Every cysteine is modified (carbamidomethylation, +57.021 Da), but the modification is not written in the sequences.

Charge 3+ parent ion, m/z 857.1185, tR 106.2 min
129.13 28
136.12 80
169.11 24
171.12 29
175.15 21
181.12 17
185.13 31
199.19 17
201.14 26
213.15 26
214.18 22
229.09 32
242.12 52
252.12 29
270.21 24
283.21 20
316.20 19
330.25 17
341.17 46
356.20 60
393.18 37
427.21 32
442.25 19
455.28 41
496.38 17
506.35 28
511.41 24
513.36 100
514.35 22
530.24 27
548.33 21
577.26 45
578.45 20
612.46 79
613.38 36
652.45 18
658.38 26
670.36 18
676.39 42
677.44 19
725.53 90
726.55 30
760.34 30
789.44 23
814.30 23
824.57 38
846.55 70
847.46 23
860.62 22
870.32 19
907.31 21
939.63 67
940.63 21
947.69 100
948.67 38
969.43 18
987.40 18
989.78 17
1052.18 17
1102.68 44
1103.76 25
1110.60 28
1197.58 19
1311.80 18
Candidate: LQNVYGPGQSLTNSYTGIVALFAR
Probability: 99%
Next best: n/a
Calculated mass: 2568.3336 Da
Matched intensity: 39%
Neutral mass: 2568.334 Da
Stretches of unproven order: L1-Q2, Y5-T12, Y15-T16, F22-A23
Peaks accounted for: 947.69 b18(2+) or y9, 136.12 imm(Y), 846.55 y8, 356.20 b3, 242.12 b2, 577.26 y5, 676.39 y6, 455.28 b4, 393.18 y3, 427.21 a4, 229.09 y2-17, 1110.60 y10, 506.35 y4, 658.38 y6-18 or b6-17, 847.46 y8 13C, 789.44 y7, 175.15 y1, 578.45 y5 13C, 1197.58 y11, 677.44 y6 13C, 1311.80 y12

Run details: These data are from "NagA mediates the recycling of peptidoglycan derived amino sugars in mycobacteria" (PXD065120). The specimen is from Mycolicibacterium smegmatis. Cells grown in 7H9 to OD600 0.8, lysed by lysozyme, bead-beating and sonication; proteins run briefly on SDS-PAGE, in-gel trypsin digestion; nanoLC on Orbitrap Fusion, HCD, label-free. Recorded for this sample: material: whole cells; medium: Middlebrook 7H9; time: mid-exponential phase (OD600 0.8); genotype: wild type. The digesting enzyme was trypsin. The experiment used Orbitrap Fusion as its mass spectrometer. Fragment tolerance: 0.5 m/z.